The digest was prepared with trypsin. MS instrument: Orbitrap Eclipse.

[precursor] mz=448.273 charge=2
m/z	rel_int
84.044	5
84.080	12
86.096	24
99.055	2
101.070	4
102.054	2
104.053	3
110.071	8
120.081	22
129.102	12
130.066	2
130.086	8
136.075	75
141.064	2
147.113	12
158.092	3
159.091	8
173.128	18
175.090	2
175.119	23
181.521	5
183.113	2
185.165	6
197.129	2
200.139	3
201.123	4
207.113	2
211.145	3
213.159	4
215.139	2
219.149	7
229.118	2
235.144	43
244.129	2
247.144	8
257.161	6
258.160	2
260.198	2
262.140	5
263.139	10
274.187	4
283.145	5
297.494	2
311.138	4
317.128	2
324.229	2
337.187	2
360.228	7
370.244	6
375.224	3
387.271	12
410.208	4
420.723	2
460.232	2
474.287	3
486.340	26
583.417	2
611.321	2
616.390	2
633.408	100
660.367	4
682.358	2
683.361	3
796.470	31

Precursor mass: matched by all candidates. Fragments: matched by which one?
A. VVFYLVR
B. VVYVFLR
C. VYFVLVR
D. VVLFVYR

C
The counts of b and y ions that match are 4 for A, 2 for B, 8 for C and 2 for D.

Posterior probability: 99%
Annotation:
y1+ 175.119
y2+ 274.187
y3+ 387.271
y4+ 486.340
y5+ 633.408
y6+ 796.470
b2+ 263.139
b3+ 410.208
y1-NH3+ 158.092
y2-NH3+ 257.161
y3-NH3+ 370.244
a2+ 235.144
int. VL-CO 185.165
int. VL 213.159
int. FV-CO 219.149
int. FV 247.144
int. YF-CO 283.145
int. YF 311.138
int. FVL 360.228
immonium L/I 86.096
immonium F 120.081
immonium Y 136.075